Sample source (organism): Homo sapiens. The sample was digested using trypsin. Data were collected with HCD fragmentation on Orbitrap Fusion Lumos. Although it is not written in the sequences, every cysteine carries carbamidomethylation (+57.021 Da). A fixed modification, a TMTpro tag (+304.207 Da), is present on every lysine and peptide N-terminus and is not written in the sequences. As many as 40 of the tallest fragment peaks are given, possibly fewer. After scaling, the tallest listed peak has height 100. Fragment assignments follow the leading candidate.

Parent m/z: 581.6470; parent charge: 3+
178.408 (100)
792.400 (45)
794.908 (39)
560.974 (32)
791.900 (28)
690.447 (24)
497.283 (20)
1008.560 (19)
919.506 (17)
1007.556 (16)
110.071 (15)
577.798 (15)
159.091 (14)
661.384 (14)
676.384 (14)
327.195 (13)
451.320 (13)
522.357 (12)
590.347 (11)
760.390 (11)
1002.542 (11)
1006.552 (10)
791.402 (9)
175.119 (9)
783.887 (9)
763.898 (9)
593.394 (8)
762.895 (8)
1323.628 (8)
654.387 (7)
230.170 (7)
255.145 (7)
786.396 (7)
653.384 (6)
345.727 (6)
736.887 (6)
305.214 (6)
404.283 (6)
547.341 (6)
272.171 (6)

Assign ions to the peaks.
ion	m/z
W immonium	159.091
y1	175.119
y2-NH3	255.145
y2	272.171
intact tag	305.214
y6 2+	327.195
b1	404.283
y5	497.283
b3	590.347
y6	653.384
b4	661.384

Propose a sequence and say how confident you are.
VGEAWQDRPGAPR 0.99

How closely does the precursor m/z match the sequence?
m/z (calc) = 581.6468; error = +0.4 ppm.

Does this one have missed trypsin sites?
Missed cleavages: none.

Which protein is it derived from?
Zinc finger protein 185 (ZNF185, O15231), residues 483 to 495.

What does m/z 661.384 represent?
Ion: b4. m/z: 661.384. Corresponds to the first 4 residues (VGEA), charge 1+.